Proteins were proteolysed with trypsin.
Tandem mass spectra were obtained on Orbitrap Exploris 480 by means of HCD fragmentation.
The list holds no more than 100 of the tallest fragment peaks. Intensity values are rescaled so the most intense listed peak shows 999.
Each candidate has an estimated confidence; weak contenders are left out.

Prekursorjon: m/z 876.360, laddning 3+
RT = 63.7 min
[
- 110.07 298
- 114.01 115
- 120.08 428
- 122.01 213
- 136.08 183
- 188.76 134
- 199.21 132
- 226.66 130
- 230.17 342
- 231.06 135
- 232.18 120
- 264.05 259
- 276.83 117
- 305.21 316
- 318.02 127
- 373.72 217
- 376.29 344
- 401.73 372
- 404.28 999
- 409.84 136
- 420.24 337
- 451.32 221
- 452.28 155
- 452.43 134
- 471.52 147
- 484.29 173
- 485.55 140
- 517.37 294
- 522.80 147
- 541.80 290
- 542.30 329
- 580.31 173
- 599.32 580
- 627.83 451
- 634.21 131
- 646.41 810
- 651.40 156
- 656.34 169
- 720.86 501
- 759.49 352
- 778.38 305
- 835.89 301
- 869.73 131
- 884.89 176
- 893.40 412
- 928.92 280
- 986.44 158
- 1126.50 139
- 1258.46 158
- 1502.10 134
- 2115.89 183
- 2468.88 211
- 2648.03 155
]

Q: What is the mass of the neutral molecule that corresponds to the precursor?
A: 2626.058 Da, where the mass equals 3 times (m/z − 1.00728).

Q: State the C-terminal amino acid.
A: C (cysteine).

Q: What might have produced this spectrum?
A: (+304.21)-DK(+304.21)DDDGGEDDDANC(+45.99)NLIC(+45.99)
ID confidence: 99%
Next best: none

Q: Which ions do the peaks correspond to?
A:
420.24  b_1
484.29  b_3(2+)
541.80  b_4(2+)
599.32  b_5(2+)
627.83  b_6(2+)
656.34  b_7(2+)
720.86  b_8(2+)
778.38  b_9(2+)
835.89  b_10(2+)
893.40  b_11(2+)
928.92  b_12(2+)
884.89  b_11-NH3(2+)
305.21  cleaved tag
542.30  b_4(2+) isotope